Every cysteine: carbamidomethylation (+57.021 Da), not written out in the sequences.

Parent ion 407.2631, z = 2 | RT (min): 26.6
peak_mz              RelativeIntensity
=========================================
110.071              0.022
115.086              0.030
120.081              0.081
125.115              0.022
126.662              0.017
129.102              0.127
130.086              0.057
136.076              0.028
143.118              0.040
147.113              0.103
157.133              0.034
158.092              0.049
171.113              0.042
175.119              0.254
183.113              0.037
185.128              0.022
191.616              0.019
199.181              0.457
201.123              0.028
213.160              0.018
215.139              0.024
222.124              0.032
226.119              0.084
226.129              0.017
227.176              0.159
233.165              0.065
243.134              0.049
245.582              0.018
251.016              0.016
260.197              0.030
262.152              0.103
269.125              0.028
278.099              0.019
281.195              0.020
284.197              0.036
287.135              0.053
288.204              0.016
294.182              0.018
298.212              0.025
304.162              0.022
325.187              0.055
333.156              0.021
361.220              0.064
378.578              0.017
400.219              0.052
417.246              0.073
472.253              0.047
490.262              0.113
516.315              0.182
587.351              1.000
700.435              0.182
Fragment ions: {"y1": 175.119, "y2": 304.162, "y3": 417.246, "y4": 516.315, "y5": 587.351, "y5++": 294.182, "y6": 700.435, "b2": 227.176, "b3": 298.212, "y1-NH3": 158.092, "y2-NH3": 287.135, "y3-NH3": 400.219, "a2": 199.181, "int. AV-CO": 143.118, "int. LA-CO": 157.133, "int. AV": 171.113, "int. LA": 185.128, "int. VL": 213.160, "int. LE-CO": 215.139, "int. LE": 243.134, "int. LAV": 284.197}
Candidate: LLAVLER (confidence 0.99)
Backbone bonds with an ion: 6 of 6
Neutral mass: 812.512 Da
Residues whose order the peaks leave open: none

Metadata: Enzyme: trypsin. The mass spectrometer was Q Exactive.